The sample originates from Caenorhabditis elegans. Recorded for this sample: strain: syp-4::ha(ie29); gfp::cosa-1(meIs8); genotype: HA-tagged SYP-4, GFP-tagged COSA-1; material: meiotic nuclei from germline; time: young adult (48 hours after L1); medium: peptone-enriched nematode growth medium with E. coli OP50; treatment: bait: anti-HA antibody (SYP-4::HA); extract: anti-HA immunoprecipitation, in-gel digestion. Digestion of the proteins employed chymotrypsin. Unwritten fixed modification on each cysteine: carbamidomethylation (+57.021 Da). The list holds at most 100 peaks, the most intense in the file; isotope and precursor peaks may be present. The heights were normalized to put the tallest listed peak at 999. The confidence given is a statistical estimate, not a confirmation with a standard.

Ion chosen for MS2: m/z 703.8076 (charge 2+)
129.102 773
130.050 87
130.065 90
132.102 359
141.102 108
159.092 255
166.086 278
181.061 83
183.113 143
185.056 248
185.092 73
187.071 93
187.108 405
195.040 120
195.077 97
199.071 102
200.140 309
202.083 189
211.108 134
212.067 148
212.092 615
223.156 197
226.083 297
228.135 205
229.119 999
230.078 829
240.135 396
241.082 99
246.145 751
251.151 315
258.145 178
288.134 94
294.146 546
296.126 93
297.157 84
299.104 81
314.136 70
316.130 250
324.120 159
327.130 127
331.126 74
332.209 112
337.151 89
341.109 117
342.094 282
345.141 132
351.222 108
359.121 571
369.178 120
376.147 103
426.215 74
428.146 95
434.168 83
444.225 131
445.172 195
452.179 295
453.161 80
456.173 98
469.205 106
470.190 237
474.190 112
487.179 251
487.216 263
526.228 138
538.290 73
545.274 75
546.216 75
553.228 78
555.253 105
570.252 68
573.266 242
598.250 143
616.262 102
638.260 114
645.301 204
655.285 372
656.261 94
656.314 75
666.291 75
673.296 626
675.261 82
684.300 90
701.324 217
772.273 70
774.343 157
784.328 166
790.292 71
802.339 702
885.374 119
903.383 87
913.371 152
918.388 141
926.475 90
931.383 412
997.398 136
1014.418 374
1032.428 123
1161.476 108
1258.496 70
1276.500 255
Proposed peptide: DNEKWEETENL (99%)
Mods: none
Elemental formula: C59H87N15O25
Error: +0.6 ppm
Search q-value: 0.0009
Precursor neutral mass: 1405.601 Da
Stretches of unproven order: D1-N2
Labelled peaks: 229.119 -> y_2-NH3, 230.078 -> b_2, 246.145 -> y_2, 802.339 -> b_6, 673.296 -> b_5, 359.121 -> b_3, 931.383 -> b_7, 240.135 -> int(EK-H2O), 1014.418 -> b_8-H2O, 655.285 -> b_5-H2O, 132.102 -> y_1, 342.094 -> b_3-NH3, 487.216 -> b_4, 159.092 -> immonium W, 316.130 -> int(WE), 573.266 -> int(EKWE), 470.190 -> b_4-NH3, 228.135 -> y_2-H2O, 645.301 -> a_5, 445.172 -> int(WEE), 202.083 -> a_2, 258.145 -> int(EK), 784.328 -> b_6-H2O, 774.343 -> a_6, 913.371 -> b_7-H2O, 212.067 -> b_2-H2O, 345.141 -> int(TEN), 444.225 -> int(EKW), 327.130 -> int(TEN-H2O), 1032.428 -> b_8, 341.109 -> b_3-H2O, 638.260 -> b_10++, 1161.476 -> b_9, 469.205 -> b_4-H2O, 288.134 -> int(WE-CO), 337.151 -> b_5++, 903.383 -> y_7-NH3, 426.215 -> int(EKW-H2O), 331.126 -> a_3, 1258.496 -> b_10-NH3